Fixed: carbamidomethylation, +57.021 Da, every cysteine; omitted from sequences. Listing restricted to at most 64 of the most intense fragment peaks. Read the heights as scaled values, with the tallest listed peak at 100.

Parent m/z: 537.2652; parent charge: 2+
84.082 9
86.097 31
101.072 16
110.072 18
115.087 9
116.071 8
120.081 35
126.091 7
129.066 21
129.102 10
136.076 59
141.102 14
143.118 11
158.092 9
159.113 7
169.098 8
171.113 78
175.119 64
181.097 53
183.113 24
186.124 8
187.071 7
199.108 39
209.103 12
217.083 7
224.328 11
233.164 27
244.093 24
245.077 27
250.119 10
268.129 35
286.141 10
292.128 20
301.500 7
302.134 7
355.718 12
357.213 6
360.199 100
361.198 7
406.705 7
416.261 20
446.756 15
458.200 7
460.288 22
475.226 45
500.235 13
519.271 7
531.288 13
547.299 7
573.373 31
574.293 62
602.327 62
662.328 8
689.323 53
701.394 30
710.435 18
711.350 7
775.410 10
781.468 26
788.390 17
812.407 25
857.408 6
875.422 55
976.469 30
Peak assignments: 175.119: y(1) +R, 416.261: y(3) +QL, 531.288: y(4) +D, 602.327: y(5) +A, 701.394: y(6) +V, 129.066: b(2) +GA, 244.093: b(3) +D, 158.092: y(1)-NH3, 101.072: a(2), 286.141: int(VAD), 86.097: Imm-L/I
Top hit: GADEVADQLR
Conf.: 99%
Elemental formula: C43H72N14O18; Calculated mass: 1072.5149 Da; Matched intensity: 21%; Backbone bonds with an ion: 7 of 9; Observed mass: 1072.516 Da
Probably mixed in: YQAHLTIAR/2 at m/z 536.80, with 292.128: b(2), 460.288: y(4), 573.373: y(5), 710.435: y(6), 781.468: y(7)

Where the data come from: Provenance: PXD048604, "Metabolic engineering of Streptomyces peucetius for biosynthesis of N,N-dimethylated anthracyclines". The sample was sourced from Streptomyces peucetius subsp. caesius. Peptides were produced with trypsin as the protease. Mass spectrometer Q Exactive HF, fragmentation HCD.